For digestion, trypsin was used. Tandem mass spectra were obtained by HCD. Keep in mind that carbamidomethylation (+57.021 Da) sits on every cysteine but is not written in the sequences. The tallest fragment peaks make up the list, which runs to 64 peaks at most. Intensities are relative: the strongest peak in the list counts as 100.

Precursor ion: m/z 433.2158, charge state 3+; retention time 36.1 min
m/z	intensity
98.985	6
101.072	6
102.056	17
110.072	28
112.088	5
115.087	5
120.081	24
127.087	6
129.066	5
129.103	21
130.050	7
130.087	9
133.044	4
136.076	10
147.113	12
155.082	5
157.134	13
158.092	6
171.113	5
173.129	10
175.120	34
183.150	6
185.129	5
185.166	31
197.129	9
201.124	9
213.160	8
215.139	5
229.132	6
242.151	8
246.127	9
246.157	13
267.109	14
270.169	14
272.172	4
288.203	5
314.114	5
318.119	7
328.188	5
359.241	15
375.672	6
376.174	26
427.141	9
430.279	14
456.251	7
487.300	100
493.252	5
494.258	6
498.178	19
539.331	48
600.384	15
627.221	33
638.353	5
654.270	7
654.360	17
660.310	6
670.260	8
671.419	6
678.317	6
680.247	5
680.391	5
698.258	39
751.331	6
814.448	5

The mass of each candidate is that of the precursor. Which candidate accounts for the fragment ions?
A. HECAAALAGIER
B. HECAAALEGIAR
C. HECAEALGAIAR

C

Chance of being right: 0.99
Annotated peaks: 175.120 is y1, 246.157 is y2, 359.241 is y3, 430.279 is y4, 487.300 is y5, 600.384 is y6, 671.419 is y7, 267.109 is b2, 427.141 is b3, 498.178 is b4, 627.221 is b5, 314.114 is b5^2+, 698.258 is b6, 158.092 is y1-17, 229.132 is y2-17, 680.247 is b6-18, 670.260 is a6, 101.072 is int GA-28, 129.066 is int GA, 157.134 is int AL-28, 171.113 is int LG, 185.129 is int AL, 242.151 is int ALG, 102.056 is E immonium, 110.072 is H immonium, 112.088 is R-17 immonium, 133.044 is C(cam) immonium